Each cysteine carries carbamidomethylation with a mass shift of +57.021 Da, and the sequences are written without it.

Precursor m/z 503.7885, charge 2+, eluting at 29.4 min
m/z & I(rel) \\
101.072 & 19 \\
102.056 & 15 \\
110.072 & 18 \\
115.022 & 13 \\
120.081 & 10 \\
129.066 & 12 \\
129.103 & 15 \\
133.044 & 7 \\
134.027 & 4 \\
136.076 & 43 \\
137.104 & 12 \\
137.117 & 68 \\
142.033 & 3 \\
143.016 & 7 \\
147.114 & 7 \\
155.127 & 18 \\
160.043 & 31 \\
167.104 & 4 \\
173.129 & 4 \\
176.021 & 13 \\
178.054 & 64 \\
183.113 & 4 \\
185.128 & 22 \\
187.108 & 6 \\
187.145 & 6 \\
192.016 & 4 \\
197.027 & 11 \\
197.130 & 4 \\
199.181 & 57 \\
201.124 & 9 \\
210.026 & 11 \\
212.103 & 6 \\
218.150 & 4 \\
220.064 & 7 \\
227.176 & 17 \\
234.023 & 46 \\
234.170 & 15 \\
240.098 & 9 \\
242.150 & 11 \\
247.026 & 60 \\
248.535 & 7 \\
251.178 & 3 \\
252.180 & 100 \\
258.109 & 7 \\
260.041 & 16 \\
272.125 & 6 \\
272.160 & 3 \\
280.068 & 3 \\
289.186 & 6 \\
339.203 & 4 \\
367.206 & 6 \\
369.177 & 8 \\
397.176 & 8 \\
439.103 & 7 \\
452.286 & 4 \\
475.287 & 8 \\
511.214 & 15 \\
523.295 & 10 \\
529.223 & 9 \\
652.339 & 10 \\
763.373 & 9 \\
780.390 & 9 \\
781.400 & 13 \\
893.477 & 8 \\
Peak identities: immonium Q (101.07); immonium E (102.06); y1-H2O (137.12); y1 (155.13); a2 (199.18); b2 (227.18); y2-H2O (234.17); y2 (252.18); int. GVD (272.13); y3 (367.21); int. GVDP (369.18); y5 (523.30); y6 (652.34); y7-NH3 (763.37); y7 (780.39); y8 (893.48)
Candidate peptides: {"ILQEGVDPK[+8.0142]": "secure"}
PTMs: a heavy SILAC label on K9 | Theoretical neutral mass: 1005.5586 Da | Protein match: Trifunctional enzyme subunit alpha, mitochondrial (HADHA, P40939) | Precursor neutral mass: 1005.562 Da

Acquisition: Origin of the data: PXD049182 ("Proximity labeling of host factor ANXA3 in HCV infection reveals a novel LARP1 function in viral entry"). Experimental condition: organism: Homo sapiens; hepatitis C virus; strain: Huh7.5; material: cell lysate streptavidin pull-down; extract: biotinylated proteins, streptavidin enrichment, in-gel trypsin digest. Digested with trypsin. Recorded with HCD fragmentation (instrument: Q Exactive).